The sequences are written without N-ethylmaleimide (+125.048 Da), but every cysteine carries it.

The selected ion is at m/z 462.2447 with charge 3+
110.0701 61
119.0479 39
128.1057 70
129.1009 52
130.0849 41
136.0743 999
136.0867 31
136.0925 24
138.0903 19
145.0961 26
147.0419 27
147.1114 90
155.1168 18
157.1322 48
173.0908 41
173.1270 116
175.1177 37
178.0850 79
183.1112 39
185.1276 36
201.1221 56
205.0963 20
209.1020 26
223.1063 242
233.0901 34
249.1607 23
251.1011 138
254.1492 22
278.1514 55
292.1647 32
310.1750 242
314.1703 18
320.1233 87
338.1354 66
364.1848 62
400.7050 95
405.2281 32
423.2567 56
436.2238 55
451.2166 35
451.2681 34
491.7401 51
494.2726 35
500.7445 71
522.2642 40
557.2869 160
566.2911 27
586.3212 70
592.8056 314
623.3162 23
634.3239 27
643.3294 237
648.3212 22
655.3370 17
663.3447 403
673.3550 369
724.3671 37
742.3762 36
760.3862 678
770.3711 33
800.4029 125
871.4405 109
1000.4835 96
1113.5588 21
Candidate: VTALEAHPDYIR (0.99)
Error: -1.7 ppm | Intensity explained: 53% | Bonds covered: 10 of 11 | Order not fixed by the main ion series: Y10-I11
Peak assignments:
110.0701 61 immonium H
119.0479 39 ?
128.1057 70 ?
129.1009 52 ?
130.0849 41 ?
136.0743 999 immonium Y
136.0867 31 ?
136.0925 24 y2-NH3^2
138.0903 19 ?
145.0961 26 internal-TA-CO
147.0419 27 ?
147.1114 90 ?
155.1168 18 ?
157.1322 48 internal-AL-CO
173.0908 41 internal-TA
173.1270 116 a2
175.1177 37 y1
178.0850 79 ?
183.1112 39 b2-H2O
185.1276 36 internal-AL
201.1221 56 b2
205.0963 20 ?
209.1020 26 internal-AH
223.1063 242 ?
233.0901 34 ?
249.1607 23 ?
251.1011 138 ?
254.1492 22 b3-H2O
278.1514 55 ?
292.1647 32 ?
310.1750 242 ?
314.1703 18 internal-ALE
320.1233 87 ?
338.1354 66 ?
364.1848 62 ?
400.7050 95 y6^2
405.2281 32 ?
423.2567 56 ?
436.2238 55 y7^2
451.2166 35 ?
451.2681 34 y3
491.7401 51 y8-H2O^2
494.2726 35 ?
500.7445 71 y8^2
522.2642 40 ?
557.2869 160 y9^2
566.2911 27 y4
586.3212 70 ?
592.8056 314 y10^2
623.3162 23 ?
634.3239 27 y11-H2O^2
643.3294 237 y11^2
648.3212 22 ?
655.3370 17 ?
663.3447 403 y5
673.3550 369 ?
724.3671 37 ?
742.3762 36 ?
760.3862 678 ?
770.3711 33 ?
800.4029 125 y6
871.4405 109 y7
1000.4835 96 y8
1113.5588 21 y9

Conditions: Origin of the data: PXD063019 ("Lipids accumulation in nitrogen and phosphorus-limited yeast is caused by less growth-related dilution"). Species in the dataset: Yarrowia lipolytica and Rhodotorula toruloides. Conditions of this sample: strain: IFO0880; material: cells; method: label-free data-dependent acquisition, Orbitrap Fusion Lumos. Cleavage enzyme: trypsin. For these spectra the fragmentation method was HCD.